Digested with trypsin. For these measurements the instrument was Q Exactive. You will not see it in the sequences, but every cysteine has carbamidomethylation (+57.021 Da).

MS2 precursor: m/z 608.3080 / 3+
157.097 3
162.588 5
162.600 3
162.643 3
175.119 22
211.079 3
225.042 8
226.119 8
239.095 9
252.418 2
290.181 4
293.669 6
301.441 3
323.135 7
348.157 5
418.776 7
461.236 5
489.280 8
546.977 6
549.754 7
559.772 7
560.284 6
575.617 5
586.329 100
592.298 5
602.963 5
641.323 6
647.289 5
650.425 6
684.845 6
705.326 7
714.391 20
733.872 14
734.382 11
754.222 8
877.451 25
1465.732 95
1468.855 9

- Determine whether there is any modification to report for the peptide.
  None to report.

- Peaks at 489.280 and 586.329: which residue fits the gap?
  The spacing comes out at 97.049. That corresponds to proline (P), residue mass 97.053.

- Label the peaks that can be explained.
  y1 +R 175.12, y4 +AKD 489.28, y5 +P 586.33, y5++ 293.67, y6 +Q 714.39, y7 +Y 877.45, y10++ +YIQ 641.32, y11++ +S 684.85, y12 +P 1465.73, b6 705.33, int(QP) 226.12, int(PSY) 348.16, int(PSYI) 461.24

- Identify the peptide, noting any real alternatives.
  DNKPSYIQYQPAKDR - 99%

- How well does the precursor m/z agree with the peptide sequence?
  Using the theoretical m/z of 608.3076, one obtains an error of +0.7 ppm.

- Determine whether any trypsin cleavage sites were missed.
  1 (after K13).